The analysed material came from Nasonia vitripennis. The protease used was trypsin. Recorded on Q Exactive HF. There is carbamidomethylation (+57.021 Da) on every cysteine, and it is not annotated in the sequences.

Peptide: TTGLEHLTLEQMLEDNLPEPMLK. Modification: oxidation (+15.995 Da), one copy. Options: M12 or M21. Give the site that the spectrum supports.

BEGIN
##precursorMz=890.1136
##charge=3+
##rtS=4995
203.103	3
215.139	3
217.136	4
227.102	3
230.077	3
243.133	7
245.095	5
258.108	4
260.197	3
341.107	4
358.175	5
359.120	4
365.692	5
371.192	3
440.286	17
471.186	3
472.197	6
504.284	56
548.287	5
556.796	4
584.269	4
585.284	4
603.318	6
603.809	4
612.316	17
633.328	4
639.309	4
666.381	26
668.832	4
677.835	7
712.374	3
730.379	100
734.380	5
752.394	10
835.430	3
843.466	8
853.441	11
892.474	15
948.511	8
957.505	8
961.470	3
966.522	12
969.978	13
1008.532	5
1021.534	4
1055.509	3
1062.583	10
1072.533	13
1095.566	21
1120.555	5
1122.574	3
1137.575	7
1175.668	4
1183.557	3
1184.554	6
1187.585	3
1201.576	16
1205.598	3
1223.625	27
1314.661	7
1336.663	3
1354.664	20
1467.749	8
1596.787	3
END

y4 at 504.284, y6 at 730.379 and b12 at 1354.664 can be matched with the modification on M21, but not with it on M12. Modification site M21, peptide TTGLEHLTLEQMLEDNLPEPM[Oxidation]LK.

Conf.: very strong, 99%
Annotated peaks: 260.197 y2, 504.284 y4, 633.328 y5, 730.379 y6, 365.692 y6++, 843.466 y7, 957.505 y8, 1072.533 y9, 1201.576 y10, 1314.661 y11, 203.103 b2, 639.309 b6, 752.394 b7, 853.441 b8, 966.522 b9, 1095.566 b10, 548.287 b10++, 1223.625 b11, 612.316 b11++, 1354.664 b12, 677.835 b12++, 1467.749 b13, 734.380 b13++, 1596.787 b14, 969.978 b17++, 440.286 y4-CH4SO, 666.381 y6-CH4SO, 712.374 y6-H2O, 1008.532 y9-CH4SO, 1055.509 y9-NH3, 1137.575 y10-CH4SO, 1183.557 y10-H2O, 1184.554 y10-NH3, 835.430 b8-H2O, 948.511 b9-H2O, 1336.663 b12-H2O, 668.832 b12-H2O++, 961.470 b17-NH3++, 215.139 internal-LT, 227.102 internal-PE, 230.077 internal-DN, 243.133 internal-LE, 245.095 internal-PM[Oxidation], 258.108 internal-EQ, 341.107 internal-EDN-H2O, 359.120 internal-EDN, 371.192 internal-LEQ